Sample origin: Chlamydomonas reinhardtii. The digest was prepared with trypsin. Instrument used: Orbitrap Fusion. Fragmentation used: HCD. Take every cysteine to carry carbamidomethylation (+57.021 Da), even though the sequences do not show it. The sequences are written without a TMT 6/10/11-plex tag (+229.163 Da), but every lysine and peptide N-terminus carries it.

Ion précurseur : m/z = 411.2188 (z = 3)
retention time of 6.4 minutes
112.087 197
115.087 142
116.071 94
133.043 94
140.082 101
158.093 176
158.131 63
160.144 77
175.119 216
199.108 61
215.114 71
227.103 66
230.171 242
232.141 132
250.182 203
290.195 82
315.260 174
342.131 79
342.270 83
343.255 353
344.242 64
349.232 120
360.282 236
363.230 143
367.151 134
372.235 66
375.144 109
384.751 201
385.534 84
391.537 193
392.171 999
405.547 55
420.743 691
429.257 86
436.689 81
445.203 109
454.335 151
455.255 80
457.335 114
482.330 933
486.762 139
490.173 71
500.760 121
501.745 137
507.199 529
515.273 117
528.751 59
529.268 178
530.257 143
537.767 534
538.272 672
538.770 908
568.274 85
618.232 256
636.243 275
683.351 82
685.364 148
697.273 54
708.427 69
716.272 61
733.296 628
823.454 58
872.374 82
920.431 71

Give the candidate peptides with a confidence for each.
IRPEDCGR
Confidence in the match: secure, 99%

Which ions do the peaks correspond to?
  392.171 y3
  482.330 b2-NH3
  420.743 b5++
  733.296 y6
  507.199 y4
  343.255 b1
  636.243 y5
  618.232 y5-H2O
  230.171 cleaved tag
  175.119 y1
  250.182 b2++
  112.087 immonium R-NH3
  529.268 b7++
  158.093 y1-NH3
  315.260 a1
  363.230 b4++
  367.151 y6++
  232.141 y2
  500.760 b6++
  375.144 y3-NH3
  445.203 y7++
  133.043 immonium C(cam)
  290.195 b3-NH3++
  872.374 y7-NH3
  436.689 y7-NH3++
  342.131 internal PED
  490.173 y4-NH3
  215.114 y2-NH3
  708.427 b4-NH3
  227.103 internal PE
  716.272 y6-NH3
  199.108 internal PE-CO
  823.454 b5-NH3
  405.547 p-NH3+++

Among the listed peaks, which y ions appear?
y1, y2, y3, y4, y5, y6 and y7.

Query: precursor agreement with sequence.
m/z (calc) = 411.2187; error = +0.3 ppm.

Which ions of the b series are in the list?
b1, b2, b4, b5, b6 and b7.

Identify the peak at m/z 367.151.
Peak m/z 367.151 -> y6++: the last 6 residues (PEDCGR), charge 2+.